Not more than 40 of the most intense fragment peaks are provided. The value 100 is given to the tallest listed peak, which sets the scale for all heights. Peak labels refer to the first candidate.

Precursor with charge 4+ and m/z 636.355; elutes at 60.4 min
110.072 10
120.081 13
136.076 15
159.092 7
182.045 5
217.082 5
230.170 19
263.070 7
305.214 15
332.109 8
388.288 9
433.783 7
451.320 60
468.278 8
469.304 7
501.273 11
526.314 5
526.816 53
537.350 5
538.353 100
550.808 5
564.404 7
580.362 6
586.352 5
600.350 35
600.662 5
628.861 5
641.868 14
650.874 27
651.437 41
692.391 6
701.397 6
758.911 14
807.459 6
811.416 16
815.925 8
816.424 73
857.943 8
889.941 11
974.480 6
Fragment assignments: y1 +K(tmtpro) = 451.320, y2 +S = 538.353, y3 +L = 651.437, b2 2+ +(tmtpro)-K(tmtpro)E = 433.783, b3 2+ +A = 469.304, b4 2+ +D = 526.816, b5 2+ +F = 600.350, b6 2+ +T = 650.874, b7 2+ +T = 701.397, b8 2+ +D = 758.911, b9 2+ +D = 816.424, b10 2+ +M(ox) = 889.941, b6-H2O 2+ = 641.868, b7-H2O 2+ = 692.391, int. TD = 217.082, int. DM(ox) = 263.070, int. TDD = 332.109, imm. F = 120.081, tag ion = 305.214
Proposed peptides:
1. (tmtpro)-K(tmtpro)EADFTTDDM(ox)ILSK(tmtpro) (99%)
Modified residues: a TMTpro tag on the N-terminus, a TMTpro tag on K1, oxidation on M10 and a TMTpro tag on K14
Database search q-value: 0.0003
Observed mass: 2541.391 Da

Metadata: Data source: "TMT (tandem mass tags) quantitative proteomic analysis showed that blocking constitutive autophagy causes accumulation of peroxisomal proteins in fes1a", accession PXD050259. Taxon: Arabidopsis thaliana. Recorded for this sample: material: seedlings; medium: MS solid medium. Enzyme used for proteolysis: trypsin. Spectra from Q Exactive HF, fragmentation method HCD.